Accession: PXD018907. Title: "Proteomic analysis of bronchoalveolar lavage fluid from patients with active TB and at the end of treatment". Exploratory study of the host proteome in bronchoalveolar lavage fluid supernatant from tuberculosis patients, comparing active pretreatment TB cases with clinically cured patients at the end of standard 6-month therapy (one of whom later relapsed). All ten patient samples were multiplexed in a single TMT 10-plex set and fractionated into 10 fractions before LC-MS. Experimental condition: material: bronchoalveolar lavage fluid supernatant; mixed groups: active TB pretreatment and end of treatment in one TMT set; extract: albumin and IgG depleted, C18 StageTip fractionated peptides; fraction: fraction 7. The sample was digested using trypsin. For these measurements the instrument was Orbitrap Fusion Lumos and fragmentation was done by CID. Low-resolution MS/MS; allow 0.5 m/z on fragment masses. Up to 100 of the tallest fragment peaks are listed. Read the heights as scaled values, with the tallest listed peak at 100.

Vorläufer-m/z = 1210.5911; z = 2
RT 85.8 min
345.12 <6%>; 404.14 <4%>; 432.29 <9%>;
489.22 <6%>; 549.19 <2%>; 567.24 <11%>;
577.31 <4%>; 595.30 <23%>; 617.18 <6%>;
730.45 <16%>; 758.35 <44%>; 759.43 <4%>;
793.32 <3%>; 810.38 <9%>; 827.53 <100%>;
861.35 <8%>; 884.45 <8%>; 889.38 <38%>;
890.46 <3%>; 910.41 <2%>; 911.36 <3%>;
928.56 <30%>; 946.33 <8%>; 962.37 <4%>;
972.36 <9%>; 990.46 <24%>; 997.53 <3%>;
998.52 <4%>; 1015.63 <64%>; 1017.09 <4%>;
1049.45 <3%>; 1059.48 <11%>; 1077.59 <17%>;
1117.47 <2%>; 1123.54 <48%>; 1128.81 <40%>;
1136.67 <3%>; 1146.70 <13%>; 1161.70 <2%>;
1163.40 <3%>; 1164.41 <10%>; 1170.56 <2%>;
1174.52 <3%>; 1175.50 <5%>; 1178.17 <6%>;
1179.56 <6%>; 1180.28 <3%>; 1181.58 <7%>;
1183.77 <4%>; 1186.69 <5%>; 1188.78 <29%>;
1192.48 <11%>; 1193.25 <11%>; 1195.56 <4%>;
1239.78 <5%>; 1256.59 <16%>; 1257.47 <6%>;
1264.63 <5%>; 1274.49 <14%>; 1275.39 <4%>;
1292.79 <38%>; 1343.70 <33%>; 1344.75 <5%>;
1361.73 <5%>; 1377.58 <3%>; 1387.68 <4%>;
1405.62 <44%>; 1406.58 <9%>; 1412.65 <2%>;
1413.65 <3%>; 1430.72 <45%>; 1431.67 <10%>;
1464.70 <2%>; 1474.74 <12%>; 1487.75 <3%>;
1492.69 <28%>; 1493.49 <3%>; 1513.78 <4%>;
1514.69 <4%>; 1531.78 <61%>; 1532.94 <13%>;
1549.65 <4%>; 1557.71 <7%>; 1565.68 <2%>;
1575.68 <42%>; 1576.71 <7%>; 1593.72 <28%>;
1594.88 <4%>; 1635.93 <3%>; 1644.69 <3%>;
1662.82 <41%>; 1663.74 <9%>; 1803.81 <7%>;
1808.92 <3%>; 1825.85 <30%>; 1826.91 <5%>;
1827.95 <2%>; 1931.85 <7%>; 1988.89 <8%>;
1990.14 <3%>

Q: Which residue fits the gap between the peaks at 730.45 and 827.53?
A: Difference 97.08, in line with proline (P) (residue mass 97.05).

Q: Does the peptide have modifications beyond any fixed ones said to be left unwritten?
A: Yes, namely a TMT 6/10/11-plex tag on the N-terminus.

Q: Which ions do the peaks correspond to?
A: 489.22 y3 | 617.18 y4 | 730.45 y5 | 827.53 y6 | 928.56 y7 | 1015.63 y8 | 1128.81 y9 | 1256.59 y10 | 1343.70 y11 | 1430.72 y12 | 1531.78 y13 | 1662.82 y14 | 1825.85 y15 | 1988.89 y16 | 345.12 b1 | 432.29 b2 | 595.30 b3 | 758.35 b4 | 889.38 b5 | 990.46 b6 | 1077.59 b7 | 1164.41 b8 | 1405.62 b10 | 1492.69 b11 | 1593.72 b12 | 1803.81 b14 | 1931.85 b15 | 810.38 y6-NH3 | 910.41 y7-H2O | 997.53 y8-H2O | 998.52 y8-NH3 | 1412.65 y12-H2O | 1413.65 y12-NH3 | 1513.78 y13-H2O | 1808.92 y15-NH3 | 577.31 b3-H2O | 972.36 b6-H2O | 1059.48 b7-H2O | 1274.49 b9-H2O | 1387.68 b10-H2O | 1474.74 b11-H2O | 1575.68 b12-H2O | 404.14 a2 | 567.24 a3 | 861.35 a5 | 962.37 a6 | 1049.45 a7 | 1264.63 a9 | 1464.70 a11 | 759.43 b4 13C | 890.46 b5 13C | 1257.47 y10 13C | 1275.39 b9-H2O 13C | 1344.75 y11 13C | 1406.58 b10 13C | 1431.67 y12 13C | 1493.49 b11 13C | 1532.94 y13 13C | 1594.88 b12 13C | 1663.74 y14 13C | 1826.91 y15 13C

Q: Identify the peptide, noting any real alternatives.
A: [+229.1629]-DSYYMTSSQLSTPLQQWR [very high]

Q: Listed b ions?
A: b1, b2, b3, b4, b5, b6, b7, b8, b10, b11, b12, b14 and b15.

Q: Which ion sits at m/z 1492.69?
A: m/z 1492.69 is assigned as b11, that is, the first 11 residues (DSYYMTSSQLS), charge 1+.